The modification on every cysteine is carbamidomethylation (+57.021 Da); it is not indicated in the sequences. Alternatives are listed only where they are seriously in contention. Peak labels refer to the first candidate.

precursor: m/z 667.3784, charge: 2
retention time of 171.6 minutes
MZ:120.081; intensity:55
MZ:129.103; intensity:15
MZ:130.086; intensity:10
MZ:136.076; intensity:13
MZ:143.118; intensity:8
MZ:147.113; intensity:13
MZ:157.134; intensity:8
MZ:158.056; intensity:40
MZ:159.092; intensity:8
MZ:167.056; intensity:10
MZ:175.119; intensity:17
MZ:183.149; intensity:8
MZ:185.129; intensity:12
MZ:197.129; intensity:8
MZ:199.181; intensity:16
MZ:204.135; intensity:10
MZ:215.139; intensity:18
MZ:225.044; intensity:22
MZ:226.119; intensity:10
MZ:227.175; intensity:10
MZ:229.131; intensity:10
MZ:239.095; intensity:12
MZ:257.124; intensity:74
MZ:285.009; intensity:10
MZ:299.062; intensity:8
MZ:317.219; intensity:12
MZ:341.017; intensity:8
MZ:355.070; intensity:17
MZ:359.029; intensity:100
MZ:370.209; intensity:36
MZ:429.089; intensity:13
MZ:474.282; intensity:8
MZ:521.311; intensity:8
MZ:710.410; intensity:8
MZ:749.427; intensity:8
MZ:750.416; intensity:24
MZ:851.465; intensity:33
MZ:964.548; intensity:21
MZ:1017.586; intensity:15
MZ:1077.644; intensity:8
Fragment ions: {"147.11": "y1 +K", "204.14": "y2 +G", "317.22": "y3 +L", "521.31": "y5 +GF", "750.42": "y8 +GAT", "851.47": "y9 +T", "964.55": "y10 +L", "158.06": "b1 +[Carbamyl]-N", "257.12": "b2 +V", "370.21": "b3 +L", "129.10": "y1-H2O", "130.09": "y1-NH3", "229.13": "a2", "197.13": "int(LT-H2O)", "199.18": "int(LL-CO)", "215.14": "int(LT)", "227.18": "int(LL)", "120.08": "imm(F)"}
Call: [Carbamyl]-NVLLTGATGFLGK
Probability: 99%
Modified residues: carbamylation on the N-terminus; Molecular formula: C60H100N16O18; Intensity explained: 55%; Bonds covered: 9 of 12; Protein's organism: Homo sapiens; Precursor neutral mass: 1332.742 Da

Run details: Organism(s): Homo sapiens. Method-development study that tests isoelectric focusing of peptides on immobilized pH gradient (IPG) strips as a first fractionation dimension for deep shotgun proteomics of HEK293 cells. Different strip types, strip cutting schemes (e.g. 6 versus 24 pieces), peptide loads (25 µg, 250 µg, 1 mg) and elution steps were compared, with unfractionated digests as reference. Conditions of this sample: run type: fraction series; strain: HEK293; material: cells; dose: 250 µg peptide; fraction: 05. Protease: trypsin. Fragmentation used: HCD.